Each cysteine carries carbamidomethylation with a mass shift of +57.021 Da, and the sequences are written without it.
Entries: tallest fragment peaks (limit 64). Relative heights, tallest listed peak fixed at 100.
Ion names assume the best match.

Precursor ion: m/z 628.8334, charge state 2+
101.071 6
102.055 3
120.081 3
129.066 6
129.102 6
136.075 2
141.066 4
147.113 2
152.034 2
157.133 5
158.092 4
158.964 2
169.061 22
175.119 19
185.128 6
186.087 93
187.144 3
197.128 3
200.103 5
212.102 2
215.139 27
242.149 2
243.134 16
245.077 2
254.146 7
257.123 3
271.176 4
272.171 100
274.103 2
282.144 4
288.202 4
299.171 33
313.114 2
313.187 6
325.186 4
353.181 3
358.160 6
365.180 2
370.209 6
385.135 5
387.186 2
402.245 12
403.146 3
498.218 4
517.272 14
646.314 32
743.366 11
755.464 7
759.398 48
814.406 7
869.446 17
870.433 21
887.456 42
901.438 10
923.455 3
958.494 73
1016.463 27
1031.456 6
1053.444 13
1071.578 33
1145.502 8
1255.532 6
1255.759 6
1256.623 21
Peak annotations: y1+ = 175.119 | y2+ = 288.202 | y3+ = 402.245 | y4+ = 517.272 | y5+ = 646.314 | y6+ = 759.398 | y7+ = 887.456 | y8+ = 958.494 | y9+ = 1071.578 | b2+ = 186.087 | b3+ = 299.171 | b4+ = 370.209 | y7-H2O+ = 869.446 | y7-NH3+ = 870.433 | b2-NH3+ = 169.061 | b3-NH3+ = 282.144 | b4-NH3+ = 353.181 | a2+ = 158.092 | a3+ = 271.176 | LA-CO internal = 157.133 | LA internal = 185.128 | AQ internal = 200.103 | LE-CO internal = 215.139 | QL internal = 242.149 | LE internal = 243.134 | ED internal = 245.077 | QLA internal = 313.187 | LED internal = 358.160 | Imm-Q = 101.071 | Imm-E = 102.055
Best candidate: GQLAQLEDNIR, secure
Calculated mass: 1255.6521 Da
Error: +0.1 ppm
Share of listed intensity explained: 66%
Backbone bonds with an ion: 9 of 10
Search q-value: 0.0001
Observed mass: 1255.652 Da
Residues whose order the peaks leave open: G1-Q2

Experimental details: Species of origin: Candidatus Nitrosocaldus cavascurensis. The study investigates the subunit composition of the archaeal ammonia monooxygenase (AMO) complex using blue-native PAGE complexome profiling of membrane protein complexes. This dataset covers the thermophilic ammonia-oxidizing archaeon Nitrosocaldus cavascurensis, grown as a bioreactor batch culture; selected gel bands from one membrane preparation were analysed by mass spectrometry. Conditions of this sample: material: cell membrane fraction; medium: freshwater medium with 1 mM ammonium chloride and 1 mM pyruvate; setting: bioreactor batch culture at 68 °C, pH 7.0; extract: n-dodecyl-beta-D-maltoside solubilized membrane proteins, blue-native PAGE gel bands. Protease for the digest: trypsin. Instrument | Q Exactive HF. Fragment peaks have been charge-reduced to 1+ wherever their charge could be determined.